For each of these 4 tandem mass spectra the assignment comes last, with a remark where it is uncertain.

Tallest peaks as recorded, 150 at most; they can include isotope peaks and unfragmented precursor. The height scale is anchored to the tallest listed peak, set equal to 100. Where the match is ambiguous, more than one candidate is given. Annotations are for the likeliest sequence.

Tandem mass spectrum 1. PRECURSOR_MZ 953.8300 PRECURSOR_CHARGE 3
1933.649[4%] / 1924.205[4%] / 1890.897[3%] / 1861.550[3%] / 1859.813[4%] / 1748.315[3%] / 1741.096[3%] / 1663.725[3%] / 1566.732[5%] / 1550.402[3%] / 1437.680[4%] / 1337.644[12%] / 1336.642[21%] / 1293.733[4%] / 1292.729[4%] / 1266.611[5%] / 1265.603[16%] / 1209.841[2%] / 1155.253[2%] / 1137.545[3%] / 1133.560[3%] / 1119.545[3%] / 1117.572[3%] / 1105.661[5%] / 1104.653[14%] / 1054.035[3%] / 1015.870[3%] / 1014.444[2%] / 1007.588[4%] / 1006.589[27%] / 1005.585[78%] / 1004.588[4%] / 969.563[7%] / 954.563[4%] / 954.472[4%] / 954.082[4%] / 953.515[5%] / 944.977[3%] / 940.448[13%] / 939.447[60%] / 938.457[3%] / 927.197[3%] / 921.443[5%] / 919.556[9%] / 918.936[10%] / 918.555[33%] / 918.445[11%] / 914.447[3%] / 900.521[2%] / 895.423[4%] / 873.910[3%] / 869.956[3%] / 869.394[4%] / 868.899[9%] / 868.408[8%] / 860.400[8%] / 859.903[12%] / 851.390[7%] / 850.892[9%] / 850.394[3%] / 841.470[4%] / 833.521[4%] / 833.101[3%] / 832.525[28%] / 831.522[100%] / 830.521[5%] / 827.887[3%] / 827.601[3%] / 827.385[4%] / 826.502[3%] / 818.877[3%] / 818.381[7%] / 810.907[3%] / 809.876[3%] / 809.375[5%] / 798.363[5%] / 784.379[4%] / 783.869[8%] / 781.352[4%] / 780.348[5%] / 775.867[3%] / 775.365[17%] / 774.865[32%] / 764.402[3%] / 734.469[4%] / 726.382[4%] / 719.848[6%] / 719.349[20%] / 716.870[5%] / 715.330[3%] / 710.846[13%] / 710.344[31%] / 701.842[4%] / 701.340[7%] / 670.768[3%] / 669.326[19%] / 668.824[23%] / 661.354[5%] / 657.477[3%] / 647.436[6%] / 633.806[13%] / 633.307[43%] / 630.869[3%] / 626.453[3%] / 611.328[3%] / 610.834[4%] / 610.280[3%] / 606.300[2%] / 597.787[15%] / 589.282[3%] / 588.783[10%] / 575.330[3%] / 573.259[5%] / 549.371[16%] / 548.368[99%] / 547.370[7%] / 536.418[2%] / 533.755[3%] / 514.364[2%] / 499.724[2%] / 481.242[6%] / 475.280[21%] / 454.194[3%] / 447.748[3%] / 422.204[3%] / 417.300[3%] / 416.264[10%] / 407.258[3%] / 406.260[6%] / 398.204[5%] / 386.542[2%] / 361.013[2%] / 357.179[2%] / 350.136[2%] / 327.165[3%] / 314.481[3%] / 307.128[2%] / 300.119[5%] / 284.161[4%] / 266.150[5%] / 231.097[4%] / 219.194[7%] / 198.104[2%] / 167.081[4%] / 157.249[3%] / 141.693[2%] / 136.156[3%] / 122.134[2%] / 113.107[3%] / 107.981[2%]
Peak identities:
- 548.368: y2
- 647.436: y3
- 734.469: y4
- 831.522: y5
- 416.264: y5(2+)
- 918.555: y6
- 1005.585: y7
- 1104.653: y8
- 1292.729: y10
- 406.260: b1
- 573.259: b2
- 868.408: b5
- 939.447: b6
- 1137.545: b8
- 1265.603: b10
- 1336.642: b11
- 1437.680: b12
- 1566.732: b13
- 407.258: y5-H2O(2+)
- 475.280: b2-H3PO4
- 850.394: b5-H2O
- 841.470: b6-H3PO4
- 921.443: b6-H2O
- 1119.545: b8-H2O
- 231.097: internal TE
- 266.150: internal PSV-H2O
- 284.161: internal PSV
- 327.165: internal APTG
- 398.204: internal PTGAA
- 113.107: tag reporter
- 549.371: y2 iso1
- 832.525: y5 iso1
- 833.521: y5 iso2
- 851.390: b5-H2O iso1
- 919.556: y6 iso1
- 940.448: b6 iso1
- 1006.589: y7 iso1
- 1007.588: y7 iso2
- 1105.661: y8 iso1
- 1266.611: b10 iso1
- 1293.733: y10 iso1
- 1337.644: b11 iso1
Shortlist:
* (+304.21)-TS(+79.97)PPTAPTGAATESTVSSPSVPK(+304.21) with an M+1 precursor | 0.98
Theoretical neutral mass: 2857.4572 Da
Order not shown by the fragments: P3-T5, P7-T8, G9-A10, S14-T15, P22-K23

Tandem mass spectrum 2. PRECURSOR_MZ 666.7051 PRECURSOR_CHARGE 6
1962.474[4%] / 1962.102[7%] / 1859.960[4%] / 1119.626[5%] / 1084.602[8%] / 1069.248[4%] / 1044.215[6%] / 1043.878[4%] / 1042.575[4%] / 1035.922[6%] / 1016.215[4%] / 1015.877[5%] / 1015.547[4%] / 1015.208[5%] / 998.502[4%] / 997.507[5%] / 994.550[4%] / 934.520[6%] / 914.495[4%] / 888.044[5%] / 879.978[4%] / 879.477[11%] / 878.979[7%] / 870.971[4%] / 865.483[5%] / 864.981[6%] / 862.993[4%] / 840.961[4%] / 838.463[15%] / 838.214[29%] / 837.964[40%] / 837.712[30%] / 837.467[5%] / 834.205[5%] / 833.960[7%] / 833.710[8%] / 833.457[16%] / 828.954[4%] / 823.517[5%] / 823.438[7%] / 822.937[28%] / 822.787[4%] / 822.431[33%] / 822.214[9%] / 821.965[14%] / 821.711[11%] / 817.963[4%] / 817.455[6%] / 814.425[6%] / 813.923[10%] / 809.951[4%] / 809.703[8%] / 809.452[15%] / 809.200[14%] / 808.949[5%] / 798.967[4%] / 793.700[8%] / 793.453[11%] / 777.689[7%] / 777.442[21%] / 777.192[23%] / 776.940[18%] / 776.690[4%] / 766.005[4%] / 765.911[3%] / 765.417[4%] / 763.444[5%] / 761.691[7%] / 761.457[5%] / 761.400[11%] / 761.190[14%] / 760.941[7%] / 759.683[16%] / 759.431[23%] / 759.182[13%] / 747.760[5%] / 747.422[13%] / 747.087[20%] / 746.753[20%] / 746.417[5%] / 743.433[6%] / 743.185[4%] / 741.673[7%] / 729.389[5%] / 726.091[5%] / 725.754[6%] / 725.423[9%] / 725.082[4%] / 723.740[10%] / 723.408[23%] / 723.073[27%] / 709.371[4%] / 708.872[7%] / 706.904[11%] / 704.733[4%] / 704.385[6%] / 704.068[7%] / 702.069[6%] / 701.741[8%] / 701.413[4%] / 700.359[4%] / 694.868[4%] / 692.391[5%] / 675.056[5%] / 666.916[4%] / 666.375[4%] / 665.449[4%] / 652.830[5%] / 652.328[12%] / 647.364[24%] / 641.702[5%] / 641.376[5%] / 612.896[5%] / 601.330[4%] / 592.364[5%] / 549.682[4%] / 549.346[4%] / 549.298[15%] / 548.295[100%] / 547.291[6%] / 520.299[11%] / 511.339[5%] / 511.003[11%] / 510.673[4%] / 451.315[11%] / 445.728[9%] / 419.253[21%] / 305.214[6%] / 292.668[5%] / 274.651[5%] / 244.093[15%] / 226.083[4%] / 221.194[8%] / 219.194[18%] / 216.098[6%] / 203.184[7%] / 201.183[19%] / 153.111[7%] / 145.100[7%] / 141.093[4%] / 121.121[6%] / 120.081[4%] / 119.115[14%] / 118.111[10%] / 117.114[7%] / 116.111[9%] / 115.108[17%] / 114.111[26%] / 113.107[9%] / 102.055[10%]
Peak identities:
- 451.315: y1
- 766.005: y5(2+)
- 511.003: y5(3+)
- 823.517: y6(2+)
- 549.346: y6(3+)
- 888.044: y7(2+)
- 592.364: y7(3+)
- 641.376: y8(3+)
- 675.056: y9(3+)
- 704.068: y10(3+)
- 723.073: y11(3+)
- 1119.626: y12(2+)
- 746.753: y12(3+)
- 419.253: b1
- 548.295: b2
- 647.364: b3
- 761.400: b4
- 652.328: b9(2+)
- 708.872: b10(2+)
- 765.417: b11(2+)
- 822.431: b13(2+)
- 878.979: b14(2+)
- 914.495: b15(2+)
- 700.359: b10-NH3(2+)
- 813.923: b13-NH3(2+)
- 520.299: a2
- 216.098: internal AGS
- 102.055: E immonium
- 305.214: tag ion
- 113.107: tag reporter
- 114.111: tag reporter
- 115.108: tag reporter
- 116.111: tag reporter
- 117.114: tag reporter
- 118.111: tag reporter
- 119.115: tag reporter
- 121.121: tag reporter
- 511.339: y5(3+) iso1
- 549.298: b2 iso1
- 549.682: y6(3+) iso1
- 641.702: y8(3+) iso1
- 652.830: b9(2+) iso1
- 709.371: b10(2+) iso1
- 723.408: y11(3+) iso1
- 723.740: y11(3+) iso2
- 747.087: y12(3+) iso1
- 747.422: y12(3+) iso2
- 747.760: y12(3+) iso3
- 765.911: b11(2+) iso1
- 814.425: b13-NH3(2+) iso1
- 822.937: b13(2+) iso1
- 823.438: b13(2+) iso2
- 879.477: b14(2+) iso1
- 879.978: b14(2+) iso2
Shortlist:
* (+304.21)-NEVNEAADRIIGGIAGSTM(+15.99)EDTK(+304.21)NK(+304.21)K(+304.21) with an M+1 precursor | 0.99
Theoretical neutral mass: 3993.1876 Da
Order not shown by the fragments: E5-R9, T22-K25

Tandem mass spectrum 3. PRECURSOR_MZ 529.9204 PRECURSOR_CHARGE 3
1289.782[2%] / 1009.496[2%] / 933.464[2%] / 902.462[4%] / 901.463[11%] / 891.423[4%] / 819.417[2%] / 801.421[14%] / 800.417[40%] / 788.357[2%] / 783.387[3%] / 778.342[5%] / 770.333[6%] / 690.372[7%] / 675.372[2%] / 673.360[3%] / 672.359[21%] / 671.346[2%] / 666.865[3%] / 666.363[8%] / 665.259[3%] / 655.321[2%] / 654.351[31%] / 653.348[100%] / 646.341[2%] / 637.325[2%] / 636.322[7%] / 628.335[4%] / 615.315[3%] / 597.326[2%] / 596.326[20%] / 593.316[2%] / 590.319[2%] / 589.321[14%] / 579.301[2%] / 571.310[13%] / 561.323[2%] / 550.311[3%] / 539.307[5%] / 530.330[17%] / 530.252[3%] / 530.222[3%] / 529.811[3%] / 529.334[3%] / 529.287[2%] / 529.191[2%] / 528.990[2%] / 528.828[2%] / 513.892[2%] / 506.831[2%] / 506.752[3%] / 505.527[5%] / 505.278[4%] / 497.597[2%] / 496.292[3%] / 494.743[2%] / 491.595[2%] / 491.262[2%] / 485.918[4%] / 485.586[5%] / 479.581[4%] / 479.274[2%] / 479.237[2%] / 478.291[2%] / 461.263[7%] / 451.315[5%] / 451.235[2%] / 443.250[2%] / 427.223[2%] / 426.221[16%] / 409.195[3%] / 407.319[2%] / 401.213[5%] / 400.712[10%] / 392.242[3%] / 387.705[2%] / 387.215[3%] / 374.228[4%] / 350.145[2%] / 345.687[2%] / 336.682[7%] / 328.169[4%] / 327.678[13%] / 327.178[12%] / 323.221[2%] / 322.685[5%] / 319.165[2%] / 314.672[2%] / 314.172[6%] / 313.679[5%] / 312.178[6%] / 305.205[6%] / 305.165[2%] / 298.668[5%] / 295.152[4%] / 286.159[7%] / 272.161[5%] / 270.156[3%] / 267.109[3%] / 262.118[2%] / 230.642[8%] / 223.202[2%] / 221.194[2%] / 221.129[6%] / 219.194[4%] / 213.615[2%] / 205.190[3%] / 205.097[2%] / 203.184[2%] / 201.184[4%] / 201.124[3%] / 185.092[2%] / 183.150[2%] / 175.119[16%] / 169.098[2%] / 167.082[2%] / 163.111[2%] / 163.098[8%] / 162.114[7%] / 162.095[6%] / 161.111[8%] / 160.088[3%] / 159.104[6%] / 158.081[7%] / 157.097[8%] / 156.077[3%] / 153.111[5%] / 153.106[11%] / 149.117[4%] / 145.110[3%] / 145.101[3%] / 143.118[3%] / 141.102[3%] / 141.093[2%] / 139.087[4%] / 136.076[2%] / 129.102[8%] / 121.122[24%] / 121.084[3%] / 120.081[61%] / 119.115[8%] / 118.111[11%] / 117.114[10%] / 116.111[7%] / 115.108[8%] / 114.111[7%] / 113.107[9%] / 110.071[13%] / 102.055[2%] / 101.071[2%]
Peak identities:
- 175.119: y1
- 312.178: y2
- 426.221: y3
- 213.615: y3(2+)
- 539.307: y4
- 270.156: y4(2+)
- 596.326: y5
- 298.668: y5(2+)
- 653.348: y6
- 327.178: y6(2+)
- 800.417: y7
- 400.712: y7(2+)
- 901.463: y8
- 451.235: y8(2+)
- 392.242: b1
- 788.357: b4
- 295.152: y2-NH3
- 409.195: y3-NH3
- 579.301: y5-NH3
- 636.322: y6-NH3
- 783.387: y7-NH3
- 506.752: y9-NH3(2+)
- 461.263: b2-H3PO4
- 589.321: b3-H3PO4
- 690.372: b4-H3PO4
- 770.333: b4-H2O
- 205.097: internal FG
- 262.118: internal FGG
- 101.071: Q immonium
- 110.071: H immonium
- 113.107: tag reporter
- 114.111: tag reporter
- 115.108: tag reporter
- 116.111: tag reporter
- 117.114: tag reporter
- 118.111: tag reporter
- 119.115: tag reporter
- 121.122: tag reporter
- 401.213: y7(2+) iso1
- 427.223: y3 iso1
- 590.319: b3-H3PO4 iso1
- 597.326: y5 iso1
- 637.325: y6-NH3 iso1
- 654.351: y6 iso1
- 801.421: y7 iso1
- 902.462: y8 iso1
Shortlist:
* (+304.21)-SS(+79.97)QTFGGINHR | 0.85
* (+304.21)-S(+79.97)SQTFGGINHR | 0.10
Theoretical neutral mass: 1586.7509 Da
Order not shown by the fragments: S2-Q3

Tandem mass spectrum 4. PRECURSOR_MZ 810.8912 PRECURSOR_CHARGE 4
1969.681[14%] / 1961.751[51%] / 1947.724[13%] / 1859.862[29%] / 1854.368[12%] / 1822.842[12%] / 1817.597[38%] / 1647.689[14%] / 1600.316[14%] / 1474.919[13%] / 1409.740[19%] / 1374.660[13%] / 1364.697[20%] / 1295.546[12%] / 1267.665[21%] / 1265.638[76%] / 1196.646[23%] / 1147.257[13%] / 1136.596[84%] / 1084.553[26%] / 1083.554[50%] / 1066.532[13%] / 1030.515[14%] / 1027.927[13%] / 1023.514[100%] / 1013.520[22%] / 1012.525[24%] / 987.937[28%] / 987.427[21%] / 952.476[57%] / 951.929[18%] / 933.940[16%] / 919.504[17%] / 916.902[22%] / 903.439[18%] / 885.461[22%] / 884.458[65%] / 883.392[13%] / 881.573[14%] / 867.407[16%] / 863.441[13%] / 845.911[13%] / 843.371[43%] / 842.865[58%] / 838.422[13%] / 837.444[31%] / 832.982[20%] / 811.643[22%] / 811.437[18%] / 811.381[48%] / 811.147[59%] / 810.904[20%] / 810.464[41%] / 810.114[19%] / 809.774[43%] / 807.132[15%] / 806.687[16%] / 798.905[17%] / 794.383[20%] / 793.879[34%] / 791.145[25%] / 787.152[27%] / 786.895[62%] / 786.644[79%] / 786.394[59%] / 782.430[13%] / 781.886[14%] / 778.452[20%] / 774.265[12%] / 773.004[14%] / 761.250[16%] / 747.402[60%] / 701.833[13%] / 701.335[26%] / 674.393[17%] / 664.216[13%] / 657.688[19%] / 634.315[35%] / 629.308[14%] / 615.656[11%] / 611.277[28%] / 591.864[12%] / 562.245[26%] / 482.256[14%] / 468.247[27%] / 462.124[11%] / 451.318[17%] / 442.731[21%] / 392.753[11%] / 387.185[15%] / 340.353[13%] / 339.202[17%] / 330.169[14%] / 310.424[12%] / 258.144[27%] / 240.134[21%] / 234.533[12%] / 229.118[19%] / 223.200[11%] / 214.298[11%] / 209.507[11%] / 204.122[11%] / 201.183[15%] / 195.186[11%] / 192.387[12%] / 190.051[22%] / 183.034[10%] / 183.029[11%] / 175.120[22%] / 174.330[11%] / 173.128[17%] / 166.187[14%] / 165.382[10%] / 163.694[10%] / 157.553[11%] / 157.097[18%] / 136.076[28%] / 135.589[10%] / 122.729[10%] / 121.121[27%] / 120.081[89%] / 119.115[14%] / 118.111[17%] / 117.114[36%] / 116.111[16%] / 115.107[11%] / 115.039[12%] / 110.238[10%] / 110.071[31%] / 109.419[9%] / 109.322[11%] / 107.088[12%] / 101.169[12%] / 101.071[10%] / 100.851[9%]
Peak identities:
- 175.120: y1
- 634.315: y5
- 747.402: y6
- 884.458: y7
- 442.731: y7(2+)
- 1012.525: y8
- 1083.554: y9
- 1196.646: y10
- 1267.665: y11
- 1409.740: y13
- 786.394: b4
- 987.427: b6
- 611.277: b8(2+)
- 842.865: b12(2+)
- 951.929: b14(2+)
- 867.407: y7-NH3
- 1066.532: y9-NH3
- 798.905: y15-NH3(2+)
- 701.335: b10-H3PO4(2+)
- 793.879: b12-H3PO4(2+)
- 1030.515: b17-H3PO4(2+)
- 101.071: Q immonium
- 110.071: H immonium
- 136.076: Y immonium
- 115.107: tag reporter
- 116.111: tag reporter
- 117.114: tag reporter
- 118.111: tag reporter
- 119.115: tag reporter
- 121.121: tag reporter
- 701.833: b10-H3PO4(2+) iso1
- 794.383: b12-H3PO4(2+) iso1
- 843.371: b12(2+) iso1
- 885.461: y7 iso1
- 1013.520: y8 iso1
- 1084.553: y9 iso1
Shortlist:
* (+304.21)-S(+79.97)TRGSNAYYDQGFAAALAQHLEQTTR | 0.50
* (+304.21)-ST(+79.97)RGSNAYYDQGFAAALAQHLEQTTR | 0.20
* (+304.21)-STRGS(+79.97)NAYYDQGFAAALAQHLEQTTR | 0.20

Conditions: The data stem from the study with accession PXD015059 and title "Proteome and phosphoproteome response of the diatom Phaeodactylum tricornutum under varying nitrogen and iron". Biological source: Phaeodactylum tricornutum. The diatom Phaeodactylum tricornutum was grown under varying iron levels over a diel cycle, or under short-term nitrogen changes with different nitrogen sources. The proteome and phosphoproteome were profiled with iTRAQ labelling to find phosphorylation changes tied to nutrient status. Trypsin digestion, iTRAQ 8-plex labelling, fractionation, IMAC phosphopeptide enrichment for phospho runs, LC-MS/MS on LTQ Orbitrap Velos or Velos Pro. Acquired on LTQ Orbitrap Velos.